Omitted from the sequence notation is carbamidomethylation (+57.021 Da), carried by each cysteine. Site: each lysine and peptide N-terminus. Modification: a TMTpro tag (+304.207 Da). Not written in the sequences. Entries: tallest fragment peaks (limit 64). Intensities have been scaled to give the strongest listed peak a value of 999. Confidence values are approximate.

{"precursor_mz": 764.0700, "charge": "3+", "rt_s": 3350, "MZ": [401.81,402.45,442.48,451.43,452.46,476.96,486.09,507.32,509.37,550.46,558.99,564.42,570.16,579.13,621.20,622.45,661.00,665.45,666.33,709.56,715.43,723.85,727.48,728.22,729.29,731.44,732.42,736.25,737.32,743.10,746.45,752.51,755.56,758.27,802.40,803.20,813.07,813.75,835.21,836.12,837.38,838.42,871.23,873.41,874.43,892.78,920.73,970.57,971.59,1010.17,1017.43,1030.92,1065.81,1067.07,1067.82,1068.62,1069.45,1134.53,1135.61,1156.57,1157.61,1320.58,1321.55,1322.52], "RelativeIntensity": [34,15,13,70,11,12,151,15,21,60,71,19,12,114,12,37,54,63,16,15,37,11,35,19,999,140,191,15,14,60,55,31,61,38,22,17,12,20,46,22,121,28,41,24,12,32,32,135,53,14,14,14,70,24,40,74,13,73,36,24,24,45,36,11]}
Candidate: SDDSQPTVWPAHDVK
Confidence in the match: 99%
Modified residues: only the fixed ones
Formula: C89[13C]14H158N22[15N]4O32
Theoretical neutral mass: 2289.1887 Da
Cleavages seen: 10 of 14
Precursor neutral mass: 2289.188 Da
Order taken from the database: S1-D2, S4-Q5, P6-V8
Assigned peaks: y(1) 451.43, y(2) 550.46, y(3) 665.45, y(4) 802.40, y(4)^2 401.81, y(5) 873.41, y(6) 970.57, y(6)^2 486.09, y(7) 1156.57, y(7)^2 579.13, y(10)^2 727.48, y(12)^2 835.21, y(13)^2 892.78, b(3) 622.45, b(5) 837.38, b(8) 1134.53, b(9) 1320.58, b(9)^2 661.00, b(13)^2 871.23, b(14)^2 920.73, b(7)-18^2 509.37, precursor-18^3 758.27, y(1) M+1 452.46, y(3) M+1 666.33, b(5) M+1 838.42, y(5) M+1 874.43, y(6) M+1 971.59, b(8) M+1 1135.61, b(9) M+1 1321.55

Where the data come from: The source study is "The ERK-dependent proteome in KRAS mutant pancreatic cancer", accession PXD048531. organism=Homo sapiens. Sample details: material: cultured cells; health: pancreatic ductal adenocarcinoma (KRAS mutant); extract: total peptides (global proteome); multiplexed conditions: SCH772984 1 uM vs vehicle (DMSO), 1 h and 24 h; fraction: 16. Proteins were subjected to digestion with trypsin. MS/MS on Orbitrap Fusion Lumos, fragmentation by CID. Fragment tolerance: 0.5 m/z.